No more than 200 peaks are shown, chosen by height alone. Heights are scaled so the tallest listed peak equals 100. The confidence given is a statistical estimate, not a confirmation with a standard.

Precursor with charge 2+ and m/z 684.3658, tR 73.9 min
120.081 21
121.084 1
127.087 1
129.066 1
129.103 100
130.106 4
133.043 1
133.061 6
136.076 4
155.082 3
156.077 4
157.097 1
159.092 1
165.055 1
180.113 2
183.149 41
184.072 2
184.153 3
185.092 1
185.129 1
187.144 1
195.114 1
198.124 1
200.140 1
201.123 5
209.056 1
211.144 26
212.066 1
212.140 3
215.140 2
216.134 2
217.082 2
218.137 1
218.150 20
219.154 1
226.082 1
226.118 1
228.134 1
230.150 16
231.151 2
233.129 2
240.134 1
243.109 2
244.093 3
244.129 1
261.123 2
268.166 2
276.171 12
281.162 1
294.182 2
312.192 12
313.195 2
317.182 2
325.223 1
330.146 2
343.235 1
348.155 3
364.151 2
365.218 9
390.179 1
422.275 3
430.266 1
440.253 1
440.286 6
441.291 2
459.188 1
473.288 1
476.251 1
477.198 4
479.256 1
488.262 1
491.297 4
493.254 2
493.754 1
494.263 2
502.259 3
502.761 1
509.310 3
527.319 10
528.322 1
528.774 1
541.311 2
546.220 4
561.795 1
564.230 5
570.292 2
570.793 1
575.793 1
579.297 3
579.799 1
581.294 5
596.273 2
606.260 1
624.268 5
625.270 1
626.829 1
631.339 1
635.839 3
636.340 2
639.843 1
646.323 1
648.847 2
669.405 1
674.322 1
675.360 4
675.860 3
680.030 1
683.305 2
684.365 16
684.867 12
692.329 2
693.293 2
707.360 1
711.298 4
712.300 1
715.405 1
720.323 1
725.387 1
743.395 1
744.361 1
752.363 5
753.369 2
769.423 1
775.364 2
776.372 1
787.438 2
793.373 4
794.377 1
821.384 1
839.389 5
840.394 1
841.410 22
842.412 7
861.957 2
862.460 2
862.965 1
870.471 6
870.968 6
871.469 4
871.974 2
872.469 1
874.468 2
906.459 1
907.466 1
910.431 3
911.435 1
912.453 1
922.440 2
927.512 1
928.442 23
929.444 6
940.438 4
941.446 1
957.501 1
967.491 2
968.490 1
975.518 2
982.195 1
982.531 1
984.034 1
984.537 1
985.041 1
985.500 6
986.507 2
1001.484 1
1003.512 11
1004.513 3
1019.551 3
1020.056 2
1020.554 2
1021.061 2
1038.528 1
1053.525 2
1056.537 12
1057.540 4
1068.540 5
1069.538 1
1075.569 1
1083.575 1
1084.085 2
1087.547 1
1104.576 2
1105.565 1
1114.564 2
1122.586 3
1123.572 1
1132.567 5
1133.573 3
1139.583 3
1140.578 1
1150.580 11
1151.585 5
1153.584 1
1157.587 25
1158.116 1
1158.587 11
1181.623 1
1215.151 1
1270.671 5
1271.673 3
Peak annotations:
| m/z | ion |
|---|---|
| 218.150 | y2 +KA |
| 365.218 | y3 +F |
| 581.294 | y5 +SE |
| 744.361 | y6 +Y |
| 841.410 | y7 +P |
| 928.442 | y8 +S |
| 1056.537 | y9 +K |
| 528.774 | y9²⁺ |
| 1157.587 | y10 +T |
| 579.297 | y10²⁺ |
| 1270.671 | y11 +L |
| 635.839 | y11²⁺ |
| 211.144 | b2 +PL |
| 312.192 | b3 +T |
| 440.286 | b4 +K |
| 527.319 | b5 +S |
| 787.438 | b7 +PY |
| 874.468 | b8 +S |
| 1003.512 | b9 +E |
| 502.259 | b9²⁺ |
| 1150.580 | b10 +F |
| 575.793 | b10²⁺ |
| 639.843 | b11²⁺ +K |
| 200.140 | y2-H2O |
| 201.123 | y2-NH3 |
| 476.251 | y4-H2O |
| 910.431 | y8-H2O |
| 1038.528 | y9-H2O |
| 1139.583 | y10-H2O |
| 570.292 | y10-H2O²⁺ |
| 626.829 | y11-H2O²⁺ |
| 294.182 | b3-H2O |
| 422.275 | b4-H2O |
| 509.310 | b5-H2O |
| 769.423 | b7-H2O |
| 985.500 | b9-H2O |
| 493.254 | b9-H2O²⁺ |
| 1132.567 | b10-H2O |
| 183.149 | a2 |
| 975.518 | a9 |
| 1122.586 | a10 |
| 675.360 | precursor-H2O²⁺ |
| 684.365 | precursor²⁺ |
| 157.097 | SP-CO internal |
| 185.092 | SP internal |
| 187.144 | LT-CO internal |
| 198.124 | KS-H2O internal |
| 212.140 | TK-H2O internal |
| 215.140 | LT internal |
| 216.134 | KS internal |
| 217.082 | SE internal |
| 230.150 | TK internal |
| 233.129 | PY-CO internal |
| 261.123 | PY internal |
| 276.171 | FK internal |
| 317.182 | TKS internal |
| 325.223 | LTK-H2O internal |
| 330.146 | SPY-H2O internal |
| 343.235 | LTK internal |
| 348.155 | SPY internal |
| 364.151 | SEF internal |
| 430.266 | LTKS internal |
| 477.198 | PYSE internal |
| 624.268 | PYSEF internal |
| 752.363 | PYSEFK internal |
| 120.081 | imm F |
| 136.076 | imm Y |
| 121.084 | imm F 13C |
| 184.153 | a2 13C |
| 219.154 | y2 13C |
| 231.151 | TK internal 13C |
| 313.195 | b3 13C |
| 441.291 | b4 13C |
| 493.754 | b9-H2O²⁺ 13C |
| 502.761 | b9²⁺ 13C |
| 528.322 | b5 13C |
| 570.793 | y10-H2O²⁺ 13C |
| 579.799 | y10²⁺ 13C |
| 625.270 | PYSEF internal 13C |
| 636.340 | y11²⁺ 13C |
| 675.860 | precursor-H2O²⁺ 13C |
| 684.867 | precursor²⁺ 13C |
| 753.369 | PYSEFK internal 13C |
| 842.412 | y7 13C |
| 911.435 | y8-H2O 13C |
| 929.444 | y8 13C |
| 986.507 | b9-H2O 13C |
| 1004.513 | b9 13C |
| 1057.540 | y9 13C |
| 1133.573 | b10-H2O 13C |
| 1140.578 | y10-H2O 13C |
| 1151.585 | b10 13C |
| 1158.587 | y10 13C |
| 1271.673 | y11 13C |
Peptide call: PLTKSPYSEFKA [secure, 99%]
Formula: C64H98N14O19
Error: +2.8 ppm
Backbone bonds with an ion: 11 of 11
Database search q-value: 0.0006
Protein match: Small ribosomal subunit protein uS5 (LOC113507345, A0A7E5WYR8)
Neutral mass: 1366.717 Da
Cleavage: one end was not made by the enzyme

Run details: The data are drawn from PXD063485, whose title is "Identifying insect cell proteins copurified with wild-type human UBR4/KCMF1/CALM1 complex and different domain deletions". The biological source of the sample is Trichoplusia ni. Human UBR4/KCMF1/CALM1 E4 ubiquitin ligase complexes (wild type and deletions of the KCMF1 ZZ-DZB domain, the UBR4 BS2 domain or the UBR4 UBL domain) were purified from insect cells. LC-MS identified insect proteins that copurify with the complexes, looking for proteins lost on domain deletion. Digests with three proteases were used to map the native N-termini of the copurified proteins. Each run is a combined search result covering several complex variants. Enzyme used for proteolysis: Asp-N. Spectra were acquired by HCD fragmentation; the instrument was Orbitrap Exploris 480.